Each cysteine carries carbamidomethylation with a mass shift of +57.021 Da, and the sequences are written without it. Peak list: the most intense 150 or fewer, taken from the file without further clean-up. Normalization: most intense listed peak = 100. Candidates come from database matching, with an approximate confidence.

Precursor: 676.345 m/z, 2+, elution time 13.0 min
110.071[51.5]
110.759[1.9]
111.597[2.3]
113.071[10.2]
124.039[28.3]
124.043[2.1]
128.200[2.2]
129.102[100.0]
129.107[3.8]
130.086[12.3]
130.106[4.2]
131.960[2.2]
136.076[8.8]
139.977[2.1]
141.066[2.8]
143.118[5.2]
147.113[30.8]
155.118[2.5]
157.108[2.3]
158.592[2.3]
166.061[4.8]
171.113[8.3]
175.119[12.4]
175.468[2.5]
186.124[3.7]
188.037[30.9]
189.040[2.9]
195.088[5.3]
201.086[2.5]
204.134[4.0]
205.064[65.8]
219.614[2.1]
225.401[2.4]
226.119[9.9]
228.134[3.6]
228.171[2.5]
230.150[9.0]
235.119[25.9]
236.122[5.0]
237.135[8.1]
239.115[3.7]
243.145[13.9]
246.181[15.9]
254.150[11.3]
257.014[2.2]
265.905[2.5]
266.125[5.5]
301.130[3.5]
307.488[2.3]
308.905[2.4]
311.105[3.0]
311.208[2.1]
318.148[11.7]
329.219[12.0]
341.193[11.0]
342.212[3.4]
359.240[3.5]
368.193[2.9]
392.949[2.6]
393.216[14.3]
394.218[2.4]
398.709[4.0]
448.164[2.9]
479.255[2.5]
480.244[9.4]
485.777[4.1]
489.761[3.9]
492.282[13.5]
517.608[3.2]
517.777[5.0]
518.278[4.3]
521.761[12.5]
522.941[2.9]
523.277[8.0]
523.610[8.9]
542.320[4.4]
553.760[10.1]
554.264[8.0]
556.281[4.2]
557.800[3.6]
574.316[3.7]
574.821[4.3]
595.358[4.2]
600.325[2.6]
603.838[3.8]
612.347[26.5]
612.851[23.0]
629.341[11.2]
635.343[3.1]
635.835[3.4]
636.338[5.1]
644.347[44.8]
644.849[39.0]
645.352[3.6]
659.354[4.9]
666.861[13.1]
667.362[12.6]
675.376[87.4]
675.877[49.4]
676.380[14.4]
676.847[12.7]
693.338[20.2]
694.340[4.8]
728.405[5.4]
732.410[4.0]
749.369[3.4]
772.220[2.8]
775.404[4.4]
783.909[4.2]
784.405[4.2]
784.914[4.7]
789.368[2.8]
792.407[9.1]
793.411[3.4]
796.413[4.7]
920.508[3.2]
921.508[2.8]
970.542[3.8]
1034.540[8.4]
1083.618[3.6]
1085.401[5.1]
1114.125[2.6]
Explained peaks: {"147.113": "y1", "246.181": "y2", "393.216": "y3", "556.281": "y4", "693.338": "y5", "792.407": "y6", "920.508": "y7", "1034.540": "y8", "517.777": "y8(2+)", "574.316": "y9(2+)", "205.064": "b2", "318.148": "b3", "659.354": "b6", "796.413": "b7", "398.709": "b7(2+)", "480.244": "b8(2+)", "553.760": "b9(2+)", "129.102": "y1-18", "130.086": "y1-17", "228.171": "y2-18", "329.219": "y3-64", "492.282": "y4-64", "629.341": "y5-64", "728.405": "y6-64", "970.542": "y8-64", "485.777": "y8-64(2+)", "542.320": "y9-64(2+)", "141.066": "b2-64", "254.150": "b3-64", "368.193": "b4-64", "595.358": "b6-64", "732.410": "b7-64", "644.347": "precursor-64(2+)", "342.212": "internal NKV", "448.164": "internal HYM(ox)", "110.071": "Imm-H", "136.076": "Imm-Y", "130.106": "y1-18 M+1", "394.218": "y3 M+1", "518.278": "y8(2+) M+1", "554.264": "b9(2+) M+1", "574.821": "y9(2+) M+1", "644.849": "precursor-64(2+) M+1", "645.352": "precursor-64(2+) M+2", "694.340": "y5 M+1", "793.411": "y6 M+1", "921.508": "y7 M+1"}
Likeliest peptide: GM(ox)INKVHYM(ox)VK [0.99]
Elemental formula: C59H98N16O16S2
Calculated mass: 1350.6788 Da
Share of listed intensity explained: 50%
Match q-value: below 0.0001
From protein: Large ribosomal subunit protein uL30 (rpmD, B6EPU3)
Species: Aliivibrio salmonicida

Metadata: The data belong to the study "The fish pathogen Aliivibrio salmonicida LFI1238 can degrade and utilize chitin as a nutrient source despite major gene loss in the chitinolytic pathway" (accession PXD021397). This one is from Aliivibrio salmonicida LFI1238. Experimental condition: strain: LFI1238; medium: minimal medium with 1% beta-chitin as sole carbon source; time: mid-exponential phase. Digestion: trypsin. Note that the data were acquired on Q Exactive with HCD fragmentation.